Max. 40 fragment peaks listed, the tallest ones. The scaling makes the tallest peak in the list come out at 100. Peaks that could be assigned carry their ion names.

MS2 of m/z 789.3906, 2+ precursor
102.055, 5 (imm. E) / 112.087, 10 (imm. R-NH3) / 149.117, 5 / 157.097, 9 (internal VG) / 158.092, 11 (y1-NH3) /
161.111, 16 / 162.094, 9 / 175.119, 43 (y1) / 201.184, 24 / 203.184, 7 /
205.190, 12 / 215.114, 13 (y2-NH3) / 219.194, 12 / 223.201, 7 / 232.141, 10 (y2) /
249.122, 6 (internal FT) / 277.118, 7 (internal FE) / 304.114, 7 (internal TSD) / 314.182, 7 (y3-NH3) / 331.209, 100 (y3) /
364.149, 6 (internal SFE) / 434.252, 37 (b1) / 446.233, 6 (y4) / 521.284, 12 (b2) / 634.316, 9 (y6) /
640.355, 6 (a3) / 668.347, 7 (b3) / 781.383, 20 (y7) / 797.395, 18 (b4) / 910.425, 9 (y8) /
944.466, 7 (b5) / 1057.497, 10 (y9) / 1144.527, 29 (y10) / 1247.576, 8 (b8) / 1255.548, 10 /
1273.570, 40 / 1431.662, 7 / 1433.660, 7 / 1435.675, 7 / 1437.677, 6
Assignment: (itraq8)-ESFEFTSDVGR
Assignment confidence: firm
Other candidates: n/a
Formula: C62[13C]7H104N17[15N]O24 | Precursor error: -0.6 ppm | Bonds covered: 9 of 10 | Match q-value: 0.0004 | Protein: Heat shock protein Hsp90 (HSP90, B7GEF7) | Location: 59-69 | Protein's organism: Phaeodactylum tricornutum | Neutral mass: 1576.767 Da | Residues the ladder does not order: T6-S7

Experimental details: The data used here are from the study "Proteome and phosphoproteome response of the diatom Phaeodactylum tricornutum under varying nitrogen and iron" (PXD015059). Sample origin: Phaeodactylum tricornutum. The proteins underwent trypsin digestion. The instrument in this experiment was LTQ Orbitrap Velos.